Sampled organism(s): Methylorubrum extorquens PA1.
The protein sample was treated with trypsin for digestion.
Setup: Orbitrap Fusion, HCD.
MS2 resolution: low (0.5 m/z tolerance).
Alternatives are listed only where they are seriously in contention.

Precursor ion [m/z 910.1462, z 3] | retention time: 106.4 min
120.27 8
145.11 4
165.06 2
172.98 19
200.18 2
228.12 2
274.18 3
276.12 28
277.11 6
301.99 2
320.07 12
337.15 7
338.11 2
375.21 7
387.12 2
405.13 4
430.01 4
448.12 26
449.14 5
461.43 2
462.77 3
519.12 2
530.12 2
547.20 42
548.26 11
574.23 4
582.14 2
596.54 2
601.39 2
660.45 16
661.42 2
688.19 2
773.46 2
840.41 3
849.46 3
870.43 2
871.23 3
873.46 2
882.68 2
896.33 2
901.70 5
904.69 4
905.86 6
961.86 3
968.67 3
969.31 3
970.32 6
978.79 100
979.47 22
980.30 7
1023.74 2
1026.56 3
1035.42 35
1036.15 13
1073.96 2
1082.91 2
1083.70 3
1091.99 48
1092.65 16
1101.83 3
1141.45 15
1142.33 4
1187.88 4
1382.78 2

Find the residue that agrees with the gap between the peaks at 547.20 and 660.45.
A difference of 113.25 is observed; it matches leucine or isoleucine (L/I), residue mass 113.08.

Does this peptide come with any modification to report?
Yes: carbamylation on the N-terminus.

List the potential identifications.
(+43.01)-EFQVLLPANELEDRLNTELSNIK 90%

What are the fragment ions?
{"y5": 574.23, "y17^2+": 978.79, "y18^2+": 1035.42, "y19^2+": 1091.99, "y20^2+": 1141.45, "b1": 172.98, "b2": 320.07, "b3": 448.12, "b4": 547.20, "b5": 660.45, "b6": 773.46, "b7": 870.43, "b14^2+": 849.46, "b15^2+": 905.86, "b2-H2O": 301.99, "b4-NH3": 530.12, "b14-H2O^2+": 840.41, "a1": 145.11, "b3 M+1": 449.14, "b4 M+1": 548.26, "b5 M+1": 661.42}

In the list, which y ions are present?
y5, y17, y18, y19 and y20.